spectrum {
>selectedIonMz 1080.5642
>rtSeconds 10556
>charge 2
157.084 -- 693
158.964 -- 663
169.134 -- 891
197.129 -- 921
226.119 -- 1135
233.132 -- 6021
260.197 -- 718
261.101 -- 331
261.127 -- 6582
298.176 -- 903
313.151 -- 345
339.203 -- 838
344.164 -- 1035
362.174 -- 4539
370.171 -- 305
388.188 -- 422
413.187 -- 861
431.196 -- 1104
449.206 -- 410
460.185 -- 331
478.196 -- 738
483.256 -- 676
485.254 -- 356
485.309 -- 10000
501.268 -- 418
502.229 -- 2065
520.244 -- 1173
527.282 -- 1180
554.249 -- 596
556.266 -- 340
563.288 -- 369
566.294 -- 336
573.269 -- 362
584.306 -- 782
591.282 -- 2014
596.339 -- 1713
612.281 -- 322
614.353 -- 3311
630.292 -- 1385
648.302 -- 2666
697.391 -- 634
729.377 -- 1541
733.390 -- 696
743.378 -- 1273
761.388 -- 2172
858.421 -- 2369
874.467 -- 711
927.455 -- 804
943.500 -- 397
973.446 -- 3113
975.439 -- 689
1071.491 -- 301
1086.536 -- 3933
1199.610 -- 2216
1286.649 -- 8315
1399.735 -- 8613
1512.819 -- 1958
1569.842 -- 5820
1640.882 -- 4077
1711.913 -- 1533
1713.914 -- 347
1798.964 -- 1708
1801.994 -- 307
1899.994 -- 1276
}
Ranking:
1. M(+15.99)ITSAAGIISLLDEDEPQLK [99%]
Elemental formula: C93H158N22O34S; Calculated mass: 2159.1032 Da; Precursor mass error: +4.9 ppm; Matched intensity: 89%; Backbone bonds with an ion: 16 of 19; Neutral mass: 2159.114 Da; Order not fixed by the main ion series: M1-I2, P17-Q18, L19-K20
Peaks accounted for: 197.129 is b2-CH4SO | 226.119 is internal-PQ | 233.132 is a2 | 260.197 is y2 | 261.127 is b2 | 298.176 is b3-CH4SO | 339.203 is internal-PQL | 344.164 is b3-H2O | 362.174 is b3 | 431.196 is b4-H2O | 449.206 is b4 | 485.309 is y4 | 502.229 is b5-H2O | 520.244 is b5 | 527.282 is b6-CH4SO | 563.288 is a6 | 573.269 is b6-H2O | 584.306 is b7-CH4SO | 591.282 is b6 | 596.339 is y5-H2O | 614.353 is y5 | 630.292 is b7-H2O | 648.302 is b7 | 697.391 is b8-CH4SO | 729.377 is y6 | 733.390 is a8 | 743.378 is b8-H2O | 761.388 is b8 | 858.421 is y7 | 874.467 is b9 | 943.500 is b10-H2O | 973.446 is y8 | 1086.536 is y9 | 1199.610 is y10 | 1286.649 is y11 | 1399.735 is y12 | 1512.819 is y13 | 1569.842 is y14 | 1640.882 is y15 | 1711.913 is y16 | 1899.994 is y18

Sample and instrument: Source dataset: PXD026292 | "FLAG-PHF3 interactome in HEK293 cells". organism=Homo sapiens. Proteins were subjected to digestion with trypsin. Note that the data were acquired on Q Exactive with HCD fragmentation.